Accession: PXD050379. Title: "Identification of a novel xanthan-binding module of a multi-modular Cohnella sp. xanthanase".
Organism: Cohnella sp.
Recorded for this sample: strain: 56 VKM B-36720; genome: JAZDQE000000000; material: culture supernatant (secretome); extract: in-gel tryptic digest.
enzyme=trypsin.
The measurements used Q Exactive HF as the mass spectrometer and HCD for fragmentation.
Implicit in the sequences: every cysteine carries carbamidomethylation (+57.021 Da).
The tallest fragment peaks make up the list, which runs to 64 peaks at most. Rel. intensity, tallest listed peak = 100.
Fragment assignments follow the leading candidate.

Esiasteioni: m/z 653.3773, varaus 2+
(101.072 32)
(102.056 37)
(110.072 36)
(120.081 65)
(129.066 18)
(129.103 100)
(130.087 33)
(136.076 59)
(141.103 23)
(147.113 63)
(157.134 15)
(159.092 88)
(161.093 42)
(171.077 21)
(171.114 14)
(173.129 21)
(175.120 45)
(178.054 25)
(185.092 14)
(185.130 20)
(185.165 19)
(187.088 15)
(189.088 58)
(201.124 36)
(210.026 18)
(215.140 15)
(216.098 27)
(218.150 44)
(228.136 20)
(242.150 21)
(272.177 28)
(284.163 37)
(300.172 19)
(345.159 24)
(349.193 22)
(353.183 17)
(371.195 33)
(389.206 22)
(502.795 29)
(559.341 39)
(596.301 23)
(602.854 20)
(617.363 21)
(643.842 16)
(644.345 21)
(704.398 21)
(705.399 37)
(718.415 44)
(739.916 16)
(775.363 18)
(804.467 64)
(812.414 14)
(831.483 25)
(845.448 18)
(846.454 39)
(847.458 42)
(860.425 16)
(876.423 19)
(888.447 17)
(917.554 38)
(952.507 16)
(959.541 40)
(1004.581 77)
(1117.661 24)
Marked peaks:
147.113	y1 +K
218.150	y2 +A
349.193	y3 +M
705.399	y6 +DKI
804.467	y7 +V
917.554	y8 +L
1004.581	y9 +S
502.795	y9^2
1117.661	y10 +L
559.341	y10^2
602.854	y11^2 +S
189.088	b2 +TS
389.206	b4 +LS
129.103	y1-H2O
130.087	y1-NH3
201.124	y2-NH3
171.077	b2-H2O
284.163	b3-H2O
371.195	b4-H2O
161.093	a2
Possible identities:
  TSLSLVDKIMAK	99%
Mods: none | Chemical formula: C57H104N14O18S | Precursor error: +2.0 ppm | Cleavages seen: 9 of 11 | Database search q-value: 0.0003 | Protein match: Glucokinase (KB449_27960, A0ABT6TPN1) | Precursor neutral mass: 1304.740 Da